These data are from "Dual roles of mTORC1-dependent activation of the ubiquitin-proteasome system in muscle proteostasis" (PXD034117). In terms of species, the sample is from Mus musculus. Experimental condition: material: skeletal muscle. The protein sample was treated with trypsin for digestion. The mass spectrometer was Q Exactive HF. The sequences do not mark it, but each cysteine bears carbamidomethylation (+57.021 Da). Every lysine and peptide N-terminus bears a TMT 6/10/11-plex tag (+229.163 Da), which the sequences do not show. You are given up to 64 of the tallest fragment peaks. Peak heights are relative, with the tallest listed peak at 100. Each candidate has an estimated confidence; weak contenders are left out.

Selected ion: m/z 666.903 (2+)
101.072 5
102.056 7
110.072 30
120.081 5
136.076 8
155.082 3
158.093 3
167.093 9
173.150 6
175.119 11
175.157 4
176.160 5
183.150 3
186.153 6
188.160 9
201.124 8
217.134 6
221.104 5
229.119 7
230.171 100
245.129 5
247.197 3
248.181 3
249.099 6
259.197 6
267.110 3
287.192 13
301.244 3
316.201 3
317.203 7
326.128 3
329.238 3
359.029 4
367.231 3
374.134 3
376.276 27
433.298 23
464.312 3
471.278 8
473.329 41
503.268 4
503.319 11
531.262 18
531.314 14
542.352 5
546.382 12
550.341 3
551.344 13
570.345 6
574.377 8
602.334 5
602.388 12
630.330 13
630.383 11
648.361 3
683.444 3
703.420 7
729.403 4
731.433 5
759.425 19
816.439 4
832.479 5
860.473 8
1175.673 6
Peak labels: y(1) = 376.276, y(2) = 473.329, y(3) = 574.377, y(4) = 703.420, b(1) = 287.192, b(3) = 531.314, b(4) = 630.383, b(5) = 759.425, b(6) = 860.473, a(1) = 259.197, a(3) = 503.319, a(4) = 602.388, a(5) = 731.433, a(6) = 832.479, immonium E = 102.056, immonium F = 120.081, intact tag = 230.171
Proposed peptide: GPFVETPK
Estimated confidence: confident
Elemental formula: C57[13C]8H103N11[15N]2O16
Protein: Titin (Ttn, A2ASS6)
Species: Mus musculus
Measured neutral mass: 1331.791 Da
Stretches of unproven order: P2-F3